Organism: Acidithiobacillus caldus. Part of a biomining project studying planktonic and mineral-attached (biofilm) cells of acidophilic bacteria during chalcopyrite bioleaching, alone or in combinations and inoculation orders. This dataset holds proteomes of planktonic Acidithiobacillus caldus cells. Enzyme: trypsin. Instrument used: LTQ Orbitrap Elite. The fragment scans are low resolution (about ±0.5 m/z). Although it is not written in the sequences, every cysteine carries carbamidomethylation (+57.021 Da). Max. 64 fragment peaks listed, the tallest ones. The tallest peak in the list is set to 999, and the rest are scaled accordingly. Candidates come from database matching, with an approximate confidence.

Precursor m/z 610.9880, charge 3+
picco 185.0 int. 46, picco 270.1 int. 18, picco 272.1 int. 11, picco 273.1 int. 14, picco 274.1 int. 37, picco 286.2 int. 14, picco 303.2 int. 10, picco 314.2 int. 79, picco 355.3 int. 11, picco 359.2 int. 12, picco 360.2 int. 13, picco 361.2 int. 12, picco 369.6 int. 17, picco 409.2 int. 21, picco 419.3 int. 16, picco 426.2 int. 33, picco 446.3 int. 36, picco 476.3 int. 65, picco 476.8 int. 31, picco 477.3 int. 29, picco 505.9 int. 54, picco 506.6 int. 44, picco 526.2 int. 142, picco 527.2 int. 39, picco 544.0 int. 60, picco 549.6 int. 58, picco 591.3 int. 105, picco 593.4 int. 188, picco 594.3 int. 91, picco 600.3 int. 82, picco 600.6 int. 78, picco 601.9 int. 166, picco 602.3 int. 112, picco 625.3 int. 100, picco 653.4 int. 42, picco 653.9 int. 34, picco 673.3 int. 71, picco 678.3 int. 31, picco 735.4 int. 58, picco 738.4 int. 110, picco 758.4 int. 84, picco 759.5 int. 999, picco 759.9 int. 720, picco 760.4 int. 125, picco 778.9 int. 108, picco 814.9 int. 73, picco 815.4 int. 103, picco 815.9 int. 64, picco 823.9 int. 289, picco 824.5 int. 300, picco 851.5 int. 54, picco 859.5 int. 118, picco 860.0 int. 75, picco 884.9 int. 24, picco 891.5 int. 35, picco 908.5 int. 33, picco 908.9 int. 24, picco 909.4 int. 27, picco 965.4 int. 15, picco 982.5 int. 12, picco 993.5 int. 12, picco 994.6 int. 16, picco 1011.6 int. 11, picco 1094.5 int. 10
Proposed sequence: LAEPDAARGVLFDGFPR
Reliability: 99%
Matched intensity: 46%
Fragment annotation: [(185.0, "b2"), (314.2, "b3"), (419.3, "y3"), (426.2, "y7(2+)"), (476.3, "y4"), (526.2, "b5"), (527.2, "b5 13C"), (591.3, "y5"), (653.4, "y12(2+)"), (678.3, "b13(2+)"), (738.4, "y6"), (759.5, "y14(2+)"), (814.9, "y15-H2O(2+)"), (823.9, "y15(2+)"), (824.5, "b8"), (851.5, "y7"), (859.5, "y16(2+)")]